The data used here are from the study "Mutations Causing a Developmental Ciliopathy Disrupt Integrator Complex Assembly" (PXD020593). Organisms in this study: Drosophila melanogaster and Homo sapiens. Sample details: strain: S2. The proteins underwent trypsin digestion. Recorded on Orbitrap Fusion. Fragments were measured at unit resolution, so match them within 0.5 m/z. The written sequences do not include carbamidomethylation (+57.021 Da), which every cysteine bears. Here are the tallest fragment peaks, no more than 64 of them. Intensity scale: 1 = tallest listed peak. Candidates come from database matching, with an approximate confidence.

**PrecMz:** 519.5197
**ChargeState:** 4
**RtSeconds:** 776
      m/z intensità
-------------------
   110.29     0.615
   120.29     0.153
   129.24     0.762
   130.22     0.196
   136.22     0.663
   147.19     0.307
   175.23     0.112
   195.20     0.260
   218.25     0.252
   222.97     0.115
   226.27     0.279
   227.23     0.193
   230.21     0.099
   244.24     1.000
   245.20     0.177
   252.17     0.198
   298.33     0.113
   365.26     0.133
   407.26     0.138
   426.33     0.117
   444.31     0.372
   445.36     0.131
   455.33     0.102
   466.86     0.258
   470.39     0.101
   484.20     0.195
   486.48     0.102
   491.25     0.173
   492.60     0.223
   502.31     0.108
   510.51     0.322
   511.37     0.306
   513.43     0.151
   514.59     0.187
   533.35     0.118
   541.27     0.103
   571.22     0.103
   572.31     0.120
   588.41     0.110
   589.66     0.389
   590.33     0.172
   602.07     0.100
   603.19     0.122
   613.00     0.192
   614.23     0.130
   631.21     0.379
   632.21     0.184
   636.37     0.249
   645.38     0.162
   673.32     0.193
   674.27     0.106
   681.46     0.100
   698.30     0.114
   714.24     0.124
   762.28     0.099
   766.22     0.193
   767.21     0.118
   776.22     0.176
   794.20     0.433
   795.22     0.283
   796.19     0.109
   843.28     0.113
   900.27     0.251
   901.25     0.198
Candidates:
1. GGHLSVYHSTYSITKPEAK (confidence 0.99)
Modified residues: none
Calculated monoisotopic mass: 2074.0484 Da
Mass error: +0.6 ppm
Explained intensity: 33%
Bond coverage: 10 of 18
Precursor neutral mass: 2074.050 Da
Order not shown by the fragments: G1-H3, S5-Y7, S9-Y11, I13-T14, P16-E17
Peak annotations:
  110.29 H immonium
  129.24 y1-H2O
  136.22 Y immonium
  147.19 y1
  218.25 y2
  252.17 b3
  365.26 b4
  426.33 y4-H2O or b8 2+
  444.31 y4
  445.36 y4 isotope
  533.35 b6-H2O
  572.31 y5
  602.07 b11 2+
  613.00 y11 2+
  636.37 b12-H2O 2+
  645.38 b12 2+
  681.46 y12 2+